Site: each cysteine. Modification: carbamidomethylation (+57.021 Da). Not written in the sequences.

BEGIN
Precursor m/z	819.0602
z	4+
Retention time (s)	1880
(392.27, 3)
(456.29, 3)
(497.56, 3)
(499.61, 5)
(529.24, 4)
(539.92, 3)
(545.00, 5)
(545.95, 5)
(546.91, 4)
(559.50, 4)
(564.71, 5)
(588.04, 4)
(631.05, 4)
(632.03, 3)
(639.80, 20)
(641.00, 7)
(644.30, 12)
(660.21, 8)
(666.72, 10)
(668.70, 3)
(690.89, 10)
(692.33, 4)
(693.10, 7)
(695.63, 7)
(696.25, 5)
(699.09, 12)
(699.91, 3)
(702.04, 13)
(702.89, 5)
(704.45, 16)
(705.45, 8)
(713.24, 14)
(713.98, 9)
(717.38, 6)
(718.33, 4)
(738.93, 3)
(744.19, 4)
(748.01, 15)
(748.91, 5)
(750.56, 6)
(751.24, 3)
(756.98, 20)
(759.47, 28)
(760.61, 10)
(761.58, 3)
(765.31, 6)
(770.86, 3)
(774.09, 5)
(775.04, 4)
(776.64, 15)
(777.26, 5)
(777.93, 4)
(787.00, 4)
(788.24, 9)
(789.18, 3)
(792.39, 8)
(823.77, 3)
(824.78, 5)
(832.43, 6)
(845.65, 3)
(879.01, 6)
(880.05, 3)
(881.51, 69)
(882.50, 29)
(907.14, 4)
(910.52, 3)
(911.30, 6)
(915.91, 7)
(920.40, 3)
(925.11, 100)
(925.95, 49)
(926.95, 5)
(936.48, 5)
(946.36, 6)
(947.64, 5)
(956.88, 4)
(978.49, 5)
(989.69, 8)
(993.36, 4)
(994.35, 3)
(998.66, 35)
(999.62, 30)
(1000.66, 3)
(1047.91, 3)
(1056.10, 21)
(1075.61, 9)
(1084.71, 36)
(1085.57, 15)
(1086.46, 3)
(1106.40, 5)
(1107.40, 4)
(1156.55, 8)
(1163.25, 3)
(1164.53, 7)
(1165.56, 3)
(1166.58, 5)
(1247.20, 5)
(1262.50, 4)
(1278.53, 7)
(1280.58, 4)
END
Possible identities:
- LRCN[Deamidated]GDNDCGDFSDEDDCESEPRPPCR	85%
Modifications: deamidation on N4 | Chemical formula: C125H189N41O55S4 | Bond coverage: 11 of 26 | Organism: Homo sapiens
Labelled peaks:
529.24	y4
639.80	b11 2+
644.30	y10 2+
702.04	y11 2+
704.45	y17 3+ or b12-H2O 2+
713.24	b12 2+
717.38	b6
748.01	b13-H2O 2+
756.98	b13 2+
759.47	y12 2+
776.64	y19 3+
881.51	y14 2+
925.11	y15 2+
946.36	b8
998.66	y16 2+ or y8
1056.10	y17 2+
1075.61	y18-H2O 2+
1084.71	y18 2+
1106.40	b9
1107.40	b9 isotope
1278.53	b11

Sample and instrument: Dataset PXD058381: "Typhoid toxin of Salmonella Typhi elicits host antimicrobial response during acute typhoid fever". The sample material stems from Homo sapiens. Recorded for this sample: material: blood plasma, immunodepleted of 14 abundant proteins. enzyme=trypsin. Fragmentation was carried out by CID, with LTQ Orbitrap Elite as the instrument. Fragment m/z values are accurate only to about 0.5.